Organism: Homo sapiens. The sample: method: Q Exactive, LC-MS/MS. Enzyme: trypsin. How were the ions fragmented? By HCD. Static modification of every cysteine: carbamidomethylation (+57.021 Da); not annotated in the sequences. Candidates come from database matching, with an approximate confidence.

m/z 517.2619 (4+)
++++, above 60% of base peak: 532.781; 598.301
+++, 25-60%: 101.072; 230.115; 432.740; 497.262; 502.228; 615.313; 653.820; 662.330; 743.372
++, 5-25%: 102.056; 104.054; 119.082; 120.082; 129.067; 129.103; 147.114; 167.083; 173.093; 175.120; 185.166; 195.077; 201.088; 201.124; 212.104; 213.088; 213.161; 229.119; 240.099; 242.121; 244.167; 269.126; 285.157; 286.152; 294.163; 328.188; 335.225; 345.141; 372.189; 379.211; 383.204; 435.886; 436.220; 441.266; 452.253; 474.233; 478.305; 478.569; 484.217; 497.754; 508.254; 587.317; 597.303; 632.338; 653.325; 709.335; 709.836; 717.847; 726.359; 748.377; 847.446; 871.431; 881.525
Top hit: ERESLQQMAEVTREGFR
Conf.: confident, 99%
Elemental formula: C85H140N28O30S | Error: +8.4 ppm | From protein: Glucosidase 2 subunit beta (PRKCSH, P14314) | Location: 123-139 | Organism: Homo sapiens | Measured neutral mass: 2065.018 Da
Annotated peaks: 175.120 y1+, 379.211 y3+, 508.254 y4+, 383.204 y6++, 432.740 y7++, 497.262 y8++, 532.781 y9++, 598.301 y10++, 662.330 y11++, 726.359 y12++, 286.152 b2+, 502.228 b4+, 615.313 b5+, 743.372 b6+, 372.189 b6++, 871.431 b7+, 436.220 b7++, 748.377 y6-NH3+, 847.446 y7-NH3+, 653.325 y11-H2O++, 653.820 y11-NH3++, 717.847 y12-NH3++, 269.126 b2-NH3+, 484.217 b4-H2O+, 597.303 b5-H2O+, 102.056 a1+, 474.233 a4+, 587.317 a5+, 173.093 int AE-CO, 201.088 int AE, 201.124 int SL, 229.119 int EV, 101.072 imm(Q), 104.054 imm(M), 120.082 imm(F)